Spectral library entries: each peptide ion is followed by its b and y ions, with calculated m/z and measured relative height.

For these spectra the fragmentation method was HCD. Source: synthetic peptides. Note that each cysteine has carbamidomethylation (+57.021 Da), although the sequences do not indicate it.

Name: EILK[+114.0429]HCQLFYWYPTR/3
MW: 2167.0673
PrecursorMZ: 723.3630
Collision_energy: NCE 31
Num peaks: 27
175.119 8 y1+
187.113 2 y3++
243.134 18 b2+
268.645 2 y4++
276.167 2 y2+
361.685 3 y5++
373.219 51 y3+
443.216 3 y6++
448.226 3 b6++
512.256 5 b7++
536.283 70 y4+
568.798 6 b8++
642.332 5 b9++
722.362 100 y5+
735.415 2 b5+
785.867 18 y11++
885.425 90 y6+
895.445 6 b6+
906.936 13 y12++
963.478 17 y13++
1023.504 7 b7+
1032.494 55 y7+
1136.588 6 b8+
1145.578 11 y8+
1273.636 3 y9+
1283.656 5 b9+
1433.667 4 y10+

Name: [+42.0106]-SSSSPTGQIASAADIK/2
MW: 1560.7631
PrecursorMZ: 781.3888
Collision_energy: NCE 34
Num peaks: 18
147.113 57 y1+
217.082 7 b2+
260.197 78 y2+
304.114 14 b3+
375.224 27 y3+
446.261 23 y4+
517.298 25 y5+
586.320 71 y12++
604.330 50 y6+
629.836 7 y13++
675.367 84 y7+
788.451 47 y8+
887.411 6 b9+
916.510 13 y9+
973.531 48 y10+
1074.579 29 y11+
1171.632 100 y12+
1258.664 7 y13+

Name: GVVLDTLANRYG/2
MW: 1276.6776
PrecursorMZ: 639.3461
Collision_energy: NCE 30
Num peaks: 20
157.097 31 b2+
239.103 8 y2+
256.166 90 b3+
369.250 10 b4+
395.204 8 y3+
484.277 4 b5+
509.247 28 y4+
511.767 1 y9++
520.298 1 b10++
561.301 2 y10++
580.284 72 y5+
585.324 6 b6+
693.368 33 y6+
698.408 2 b7+
794.416 58 y7+
883.488 2 b9+
909.442 100 y8+
1022.527 63 y9+
1039.589 7 b10+
1121.595 14 y10+

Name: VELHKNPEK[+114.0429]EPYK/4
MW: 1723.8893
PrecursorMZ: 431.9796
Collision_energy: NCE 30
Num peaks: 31
147.113 49 y1+
204.118 9 y3++
229.118 54 b2+
240.134 3 b4++
310.176 32 y2+
316.503 3 b8+++
342.202 2 b3+
361.203 12 b6++
407.229 100 y3+
409.730 2 b7++
416.219 4 y9+++
440.230 3 b10+++
461.905 35 y10+++
472.581 3 b11+++
474.251 28 b8++
479.261 7 b4+
499.600 22 y11+++
502.756 26 y7++
536.271 17 y4+
542.614 10 y12+++
559.777 3 y8++
595.320 10 b9++
607.356 6 b5+
623.825 14 y9++
692.354 33 y10++
721.399 28 b6+
778.409 18 y5+
907.452 4 y6+
947.495 10 b8+
1004.505 11 y7+
1118.548 3 y8+

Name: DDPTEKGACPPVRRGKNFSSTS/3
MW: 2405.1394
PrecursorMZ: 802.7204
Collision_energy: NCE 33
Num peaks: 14
207.098 2 y2+
231.061 5 b2+
328.114 5 b3+
429.162 5 b4+
558.204 3 b5+
716.886 9 y13++
770.368 3 y7+
796.902 5 y14++
832.420 12 y15++
860.931 100 y16++
924.979 65 y17++
989.500 53 y18++
1040.024 38 y19++
1088.550 16 y20++

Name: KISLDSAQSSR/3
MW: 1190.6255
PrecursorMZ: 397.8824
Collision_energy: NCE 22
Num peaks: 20
175.095 3 y3++
175.119 5 y1+
239.124 15 y4++
242.186 4 b2+
262.151 11 y2+
274.643 6 y5++
279.168 2 b5++
318.159 3 y6++
322.684 6 b6++
329.218 4 b3+
349.183 94 y3+
358.203 5 b7++
422.232 1 b8++
442.302 9 b4+
477.242 100 y4+
548.279 8 y5+
557.329 20 b5+
635.311 4 y6+
644.361 35 b6+
715.398 14 b7+

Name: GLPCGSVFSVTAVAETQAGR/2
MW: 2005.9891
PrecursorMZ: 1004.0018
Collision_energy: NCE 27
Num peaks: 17
268.166 2 b3+
303.178 1 y3+
532.284 3 y5+
661.326 3 y6+
671.318 5 b7+
732.363 13 y7+
818.387 2 b8+
831.432 9 y8+
870.423 1 y17++
902.469 9 y9+
918.949 93 y18++
1003.517 100 y10+
1102.585 9 y11+
1189.617 19 y12+
1336.686 27 y13+
1435.754 6 y14+
1579.807 7 y16+

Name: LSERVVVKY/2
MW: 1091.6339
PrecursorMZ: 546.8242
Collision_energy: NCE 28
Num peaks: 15
182.081 10 y1+
201.123 2 b2+
310.176 23 y2+
342.706 3 b6++
392.240 1 b7++
409.245 5 y3+
456.287 9 b8++
486.267 1 b4+
490.282 3 y8++
585.336 3 b5+
684.404 29 b6+
783.472 100 b7+
892.525 2 y7+
911.567 12 b8+
979.557 3 y8+

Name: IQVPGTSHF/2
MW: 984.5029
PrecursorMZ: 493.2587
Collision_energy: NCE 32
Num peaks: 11
166.086 1 y1+
242.150 100 b2+
303.145 18 y2+
323.153 11 y6++
341.218 10 b3+
390.177 7 y3+
491.225 3 y4+
548.246 9 y5+
645.299 94 y6+
744.367 31 y7+
872.426 1 y8+

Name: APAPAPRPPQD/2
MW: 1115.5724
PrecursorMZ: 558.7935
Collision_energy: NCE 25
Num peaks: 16
169.097 39 b2+
240.134 43 b3+
337.187 5 b4+
355.185 4 y6++
390.704 1 y7++
408.224 11 b5+
439.230 100 y8++
456.209 5 y4+
474.749 26 y9++
492.275 6 b10++
523.275 26 y10++
661.378 4 b7+
709.363 40 y6+
780.400 11 y7+
877.453 90 y8+
948.490 33 y9+

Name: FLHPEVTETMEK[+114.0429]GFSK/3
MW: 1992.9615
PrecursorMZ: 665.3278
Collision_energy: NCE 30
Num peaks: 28
147.113 29 y1+
234.145 32 y2+
261.160 14 b2+
381.213 18 y3+
398.219 96 b3+
405.211 11 y6++
412.719 10 b7++
438.235 60 y4+
470.731 22 y7++
477.240 9 b8++
521.255 24 y8++
527.764 15 b9++
624.314 14 b5+
680.373 69 y5+
723.382 36 b6+
798.882 53 y13++
809.415 100 y6+
824.430 22 b7+
867.412 19 y14++
940.456 72 y7+
953.473 57 b8+
1041.503 41 y8+
1054.520 42 b9+
1170.546 15 y9+
1185.561 9 b10+
1271.594 8 y10+
1314.604 6 b11+
1370.662 6 y11+

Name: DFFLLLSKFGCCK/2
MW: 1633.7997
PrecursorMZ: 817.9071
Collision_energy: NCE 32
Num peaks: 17
147.113 9 y1+
263.103 66 b2+
410.171 100 b3+
467.174 6 y3+
523.255 42 b4+
524.196 20 y4+
556.783 7 y9++
613.325 12 y10++
636.339 15 b5+
671.264 36 y5+
686.859 11 y11++
799.359 19 y6+
886.391 63 y7+
999.475 63 y8+
1112.559 51 y9+
1225.643 15 y10+
1372.712 7 y11+

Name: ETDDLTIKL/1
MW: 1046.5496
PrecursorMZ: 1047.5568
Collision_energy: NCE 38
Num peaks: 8
231.098 30 b2+
260.197 100 y2+
346.124 10 b3+
373.281 10 y3+
461.151 55 b4+
474.329 6 y4+
574.235 12 b5+
675.283 13 b6+

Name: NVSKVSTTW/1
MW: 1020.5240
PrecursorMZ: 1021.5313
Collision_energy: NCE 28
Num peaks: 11
214.119 24 b2+
301.151 14 b3+
429.246 28 b4+
528.314 100 b5+
593.293 2 y5+
615.346 35 b6+
716.394 24 b7+
721.388 14 y6+
808.420 29 y7+
817.441 38 b8+
907.488 3 y8+